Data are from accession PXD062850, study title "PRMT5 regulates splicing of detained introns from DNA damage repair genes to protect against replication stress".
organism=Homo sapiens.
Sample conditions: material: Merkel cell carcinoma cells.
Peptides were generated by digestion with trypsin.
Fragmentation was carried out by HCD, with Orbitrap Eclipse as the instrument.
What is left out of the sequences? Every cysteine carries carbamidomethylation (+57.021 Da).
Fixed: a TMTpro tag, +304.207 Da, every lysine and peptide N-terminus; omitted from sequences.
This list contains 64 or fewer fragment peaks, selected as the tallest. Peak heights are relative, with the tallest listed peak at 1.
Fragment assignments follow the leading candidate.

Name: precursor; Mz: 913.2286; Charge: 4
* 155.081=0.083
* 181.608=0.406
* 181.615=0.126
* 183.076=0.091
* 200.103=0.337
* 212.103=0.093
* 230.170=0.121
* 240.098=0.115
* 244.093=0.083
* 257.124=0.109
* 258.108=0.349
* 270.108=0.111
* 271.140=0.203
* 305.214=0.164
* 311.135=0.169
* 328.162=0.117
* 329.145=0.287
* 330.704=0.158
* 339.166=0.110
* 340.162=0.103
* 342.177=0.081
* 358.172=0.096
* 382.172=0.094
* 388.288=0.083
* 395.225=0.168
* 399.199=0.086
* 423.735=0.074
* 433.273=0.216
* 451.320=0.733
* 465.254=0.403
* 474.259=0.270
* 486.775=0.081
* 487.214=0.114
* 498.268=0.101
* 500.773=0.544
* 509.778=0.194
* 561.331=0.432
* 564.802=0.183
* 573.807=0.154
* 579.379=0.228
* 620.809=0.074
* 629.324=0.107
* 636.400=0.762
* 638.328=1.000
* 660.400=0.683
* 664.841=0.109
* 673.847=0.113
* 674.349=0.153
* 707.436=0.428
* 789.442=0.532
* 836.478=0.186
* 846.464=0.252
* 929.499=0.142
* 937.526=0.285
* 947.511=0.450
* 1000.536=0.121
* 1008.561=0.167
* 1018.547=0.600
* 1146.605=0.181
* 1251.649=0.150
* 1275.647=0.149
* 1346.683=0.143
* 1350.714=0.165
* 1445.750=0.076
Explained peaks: 451.32 [y1+ +K], 579.38 [y2+ +Q], 636.40 [y3+ +G], 707.44 [y4+ +A], 836.48 [y5+ +E], 937.53 [y6+ +T], 1008.56 [y7+ +A], 1251.65 [y9+ +DQ], 1350.71 [y10+ +V], 433.27 [b1+ +Q], 561.33 [b2+ +Q], 660.40 [b3+ +V], 789.44 [b4+ +E], 846.46 [b5+ +G], 947.51 [b6+ +T], 1018.55 [b7+ +A], 1146.61 [b8+ +Q], 1275.65 [b9+ +E], 1346.68 [b10+ +A], 1445.75 [b11+ +V], 929.50 [b6-H2O+], 1000.54 [b7-H2O+], 200.10 [int(AQ)], 240.10 [int(QE-H2O)], 244.09 [int(DQ)], 257.12 [int(QQ)], 258.11 [int(QE)], 271.14 [int(AAQ)], 311.14 [int(AQE-H2O)], 328.16 [int(AQQ)], 329.15 [int(AQE)], 342.18 [int(AAAQ)], 358.17 [int(GTAQ)], 399.20 [int(AAQQ)], 305.21 [cleaved tag]
Leading candidate: QQVEGTAQEAVSAAGAAAQQVVDQATEAGQK
Chance of being right: 99%
Modifications: only the fixed ones
Chemical formula: C140[13C]14H255N41[15N]4O56
Error: +0.3 ppm
Share of listed intensity explained: 63%
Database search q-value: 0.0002
Protein's organism: Homo sapiens
Measured neutral mass: 3648.885 Da
Order not shown by the fragments: S12-V21, D23-Q24